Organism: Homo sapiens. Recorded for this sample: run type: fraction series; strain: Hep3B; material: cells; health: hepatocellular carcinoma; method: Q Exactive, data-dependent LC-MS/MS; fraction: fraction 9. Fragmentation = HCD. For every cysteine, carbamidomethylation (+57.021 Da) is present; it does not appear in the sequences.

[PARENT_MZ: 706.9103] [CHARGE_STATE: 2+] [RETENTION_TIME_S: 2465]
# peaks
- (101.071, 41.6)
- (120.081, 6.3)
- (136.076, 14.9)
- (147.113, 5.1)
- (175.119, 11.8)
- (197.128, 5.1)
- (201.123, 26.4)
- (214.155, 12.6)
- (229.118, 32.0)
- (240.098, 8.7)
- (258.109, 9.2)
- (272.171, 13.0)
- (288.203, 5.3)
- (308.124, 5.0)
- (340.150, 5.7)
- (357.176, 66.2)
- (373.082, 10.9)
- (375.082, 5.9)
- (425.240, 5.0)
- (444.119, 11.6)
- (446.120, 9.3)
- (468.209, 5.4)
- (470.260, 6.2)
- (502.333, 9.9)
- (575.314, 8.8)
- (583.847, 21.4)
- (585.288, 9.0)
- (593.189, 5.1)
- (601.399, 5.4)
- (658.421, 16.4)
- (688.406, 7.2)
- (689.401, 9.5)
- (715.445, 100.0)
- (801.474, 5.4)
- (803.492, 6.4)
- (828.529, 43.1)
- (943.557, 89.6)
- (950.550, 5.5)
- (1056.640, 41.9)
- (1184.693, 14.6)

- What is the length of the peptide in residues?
  13 amino acid residues.

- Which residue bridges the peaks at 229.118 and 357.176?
  Here the gap is 128.058, a match for glutamine (Q) with its residue mass of 128.059.

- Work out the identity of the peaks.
  y1 (175.119) | y2 (288.203) | y4 (502.333) | y5 (601.399) | y6 (658.421) | y7 (715.445) | y8 (828.529) | y9 (943.557) | y10 (1056.640) | y11 (1184.693) | b2 (229.118) | b3 (357.176) | b4 (470.260) | b5 (585.288) | y11-H2O++ (583.847) | b3-NH3 (340.150) | a2 (201.123) | EQ-H2O internal (240.098) | EQ internal (258.109) | Q immonium (101.071)

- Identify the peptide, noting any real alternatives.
  VEQIDIGGVTLLR
Probability: 99%
Not ruled out: none close

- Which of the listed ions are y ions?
  y1, y2, y4, y5, y6, y7, y8, y9, y10 and y11.